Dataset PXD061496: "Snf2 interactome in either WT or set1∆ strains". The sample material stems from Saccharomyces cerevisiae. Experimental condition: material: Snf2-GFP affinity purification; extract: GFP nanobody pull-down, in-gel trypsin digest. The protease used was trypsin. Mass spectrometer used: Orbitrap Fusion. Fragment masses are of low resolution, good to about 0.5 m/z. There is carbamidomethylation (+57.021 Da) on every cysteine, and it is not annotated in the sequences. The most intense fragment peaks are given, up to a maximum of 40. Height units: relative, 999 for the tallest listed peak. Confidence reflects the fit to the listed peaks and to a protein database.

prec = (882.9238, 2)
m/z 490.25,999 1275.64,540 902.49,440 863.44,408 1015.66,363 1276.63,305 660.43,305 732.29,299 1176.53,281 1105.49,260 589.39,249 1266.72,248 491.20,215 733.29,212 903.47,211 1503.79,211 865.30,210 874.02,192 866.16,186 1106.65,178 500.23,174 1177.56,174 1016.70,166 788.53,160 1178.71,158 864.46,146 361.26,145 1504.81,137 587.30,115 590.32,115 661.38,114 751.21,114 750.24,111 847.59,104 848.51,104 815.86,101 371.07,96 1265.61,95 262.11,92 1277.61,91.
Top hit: [+27.9949]-NDLESYLNQAVEVSR, very likely
Molecular formula: C74H117N21O29
Theoretical neutral mass: 1763.8326 Da
Intensity explained: 84%
Precursor neutral mass: 1763.833 Da
Residues whose order the peaks leave open: N1-L3, S14-R15
Annotated peaks: {"262.11": "y2", "361.26": "y3", "371.07": "b3", "490.25": "y4", "491.20": "y4 isotope", "500.23": "b4", "587.30": "b5", "589.39": "y5", "590.32": "y5 isotope", "660.43": "y6", "661.38": "y6 isotope", "732.29": "b6-H2O", "750.24": "b6", "788.53": "y7", "863.44": "b7", "864.46": "b7 isotope", "874.02": "prec-H2O++", "902.49": "y8", "903.47": "y8 isotope", "1015.66": "y9", "1016.70": "y9 isotope", "1105.49": "b9", "1106.65": "b9 isotope", "1176.53": "b10", "1177.56": "b10 isotope", "1178.71": "y10", "1265.61": "y11", "1275.64": "b11", "1276.63": "b11 isotope", "1503.79": "b13", "1504.81": "b13 isotope"}